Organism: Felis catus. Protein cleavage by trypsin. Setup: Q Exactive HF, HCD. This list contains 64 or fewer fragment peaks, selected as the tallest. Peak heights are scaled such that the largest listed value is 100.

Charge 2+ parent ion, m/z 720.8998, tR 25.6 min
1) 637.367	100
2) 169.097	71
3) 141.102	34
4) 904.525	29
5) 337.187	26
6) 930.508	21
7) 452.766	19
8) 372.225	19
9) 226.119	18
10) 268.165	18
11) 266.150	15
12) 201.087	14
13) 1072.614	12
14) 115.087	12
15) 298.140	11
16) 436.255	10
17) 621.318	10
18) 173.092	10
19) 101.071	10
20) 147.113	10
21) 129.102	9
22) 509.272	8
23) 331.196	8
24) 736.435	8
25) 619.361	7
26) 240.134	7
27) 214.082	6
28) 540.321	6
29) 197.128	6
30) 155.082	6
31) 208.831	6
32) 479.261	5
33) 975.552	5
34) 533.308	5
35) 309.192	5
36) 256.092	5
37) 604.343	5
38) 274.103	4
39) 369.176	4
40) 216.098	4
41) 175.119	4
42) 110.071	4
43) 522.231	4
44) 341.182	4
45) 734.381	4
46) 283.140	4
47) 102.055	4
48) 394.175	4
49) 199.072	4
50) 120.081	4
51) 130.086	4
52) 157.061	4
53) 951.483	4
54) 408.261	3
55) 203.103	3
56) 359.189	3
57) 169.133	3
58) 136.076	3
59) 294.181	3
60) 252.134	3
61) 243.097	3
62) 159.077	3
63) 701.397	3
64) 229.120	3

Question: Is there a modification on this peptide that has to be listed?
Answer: No, there is none to report.

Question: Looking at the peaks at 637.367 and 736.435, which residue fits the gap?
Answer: They sit 99.068 apart, and that matches valine (V) (residue mass 99.068).

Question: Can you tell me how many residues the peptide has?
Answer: 15 residues long.

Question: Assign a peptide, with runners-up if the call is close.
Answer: AEPAPAPAVPPAPQK, near certain

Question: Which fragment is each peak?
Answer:
147.113 y1
372.225 y3
637.367 y6
736.435 y7
904.525 y9
452.766 y9++
1072.614 y11
201.087 b2
298.140 b3
369.176 b4
129.102 y1-H2O
130.086 y1-NH3
173.092 a2
341.182 a4
240.134 APA internal
266.150 PAP internal
268.165 PAV internal
294.181 VPP internal
337.187 PAPA internal
436.255 PAPAV internal
533.308 PAPAVP internal
101.071 Imm-Q
102.055 Imm-E